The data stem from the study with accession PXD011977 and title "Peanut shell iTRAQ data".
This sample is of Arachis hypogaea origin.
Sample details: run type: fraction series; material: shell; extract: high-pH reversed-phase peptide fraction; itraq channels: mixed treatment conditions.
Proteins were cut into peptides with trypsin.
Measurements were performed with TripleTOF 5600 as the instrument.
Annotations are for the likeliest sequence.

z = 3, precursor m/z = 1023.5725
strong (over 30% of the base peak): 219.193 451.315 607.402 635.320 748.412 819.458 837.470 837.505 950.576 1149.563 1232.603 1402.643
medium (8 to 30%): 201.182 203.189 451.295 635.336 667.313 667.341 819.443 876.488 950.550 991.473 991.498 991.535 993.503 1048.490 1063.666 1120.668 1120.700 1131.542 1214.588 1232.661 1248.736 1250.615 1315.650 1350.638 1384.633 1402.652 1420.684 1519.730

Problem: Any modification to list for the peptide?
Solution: Yes. To be listed: an iTRAQ 8-plex tag on the N-terminus and an iTRAQ 8-plex tag on K25.

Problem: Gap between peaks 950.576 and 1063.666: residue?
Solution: Subtraction gives 113.090, which matches the residue mass of leucine or isoleucine (L/I) (113.084).

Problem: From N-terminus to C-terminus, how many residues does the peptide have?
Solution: Length: 25 residues.

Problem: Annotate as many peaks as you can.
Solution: 451.315 = y1 +K(+304.21), 607.402 = y3 +GV, 837.505 = y5 +TE, 950.576 = y6 +I, 1063.666 = y7 +L, 1120.700 = y8 +G, 1248.736 = y9 +Q, 635.336 = b3 +(+304.21)-TND, 748.412 = b4 +L, 819.458 = b5 +A, 876.488 = b6 +G, 991.498 = b7 +D, 1149.563 = b9 +GT, 1250.615 = b10 +T, 1131.542 = b9-H2O, 1232.603 = b10-H2O, 1420.684 = b12-H2O, 1519.730 = b13-H2O

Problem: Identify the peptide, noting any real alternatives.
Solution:
  (+304.21)-TNDLAGDGTTTSVVLAQGLITEGVK(+304.21): secure, 99%

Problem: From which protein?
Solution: RuBisCO large subunit-binding protein subunit beta (Ahy_A07g036963, A0A445CHI2), residues 138 to 162; it is shared, with other genes numbering 1.

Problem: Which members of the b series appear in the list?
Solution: b3, b4, b5, b6, b7, b9 and b10.

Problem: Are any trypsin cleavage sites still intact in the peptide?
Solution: No missed sites.